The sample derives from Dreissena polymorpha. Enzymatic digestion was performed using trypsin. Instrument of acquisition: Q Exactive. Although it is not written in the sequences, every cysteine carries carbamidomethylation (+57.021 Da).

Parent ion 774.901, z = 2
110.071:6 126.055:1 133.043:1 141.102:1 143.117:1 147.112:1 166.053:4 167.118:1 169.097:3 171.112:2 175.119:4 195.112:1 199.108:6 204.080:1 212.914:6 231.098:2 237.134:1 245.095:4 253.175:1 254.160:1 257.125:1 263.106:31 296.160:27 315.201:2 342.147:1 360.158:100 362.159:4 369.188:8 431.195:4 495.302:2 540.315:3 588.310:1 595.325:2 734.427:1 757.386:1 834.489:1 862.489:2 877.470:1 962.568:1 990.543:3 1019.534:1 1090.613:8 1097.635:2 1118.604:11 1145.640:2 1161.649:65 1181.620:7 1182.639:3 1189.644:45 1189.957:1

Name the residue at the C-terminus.
The residue is methionine (M).

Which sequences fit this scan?
GLAPRPAAQQQAPPM[+15.9949] (prob. 0.99)

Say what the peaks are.
166.053 [y1], 263.106 [y2], 360.158 [y3], 431.195 [y4], 171.112 [b2], 495.302 [b5], 734.427 [b8], 862.489 [b9], 990.543 [b10], 1118.604 [b11], 1189.644 [b12], 595.325 [b12^2], 199.108 [y2-CH4SO], 245.095 [y2-H2O], 296.160 [y3-CH4SO], 342.147 [y3-H2O], 143.117 [a2], 834.489 [a9], 1090.613 [a11], 1161.649 [a12], 141.102 [internal AP-CO], 167.118 [internal PP-CO], 169.097 [internal AP], 195.112 [internal PP], 254.160 [internal PR], 257.125 [internal QQ]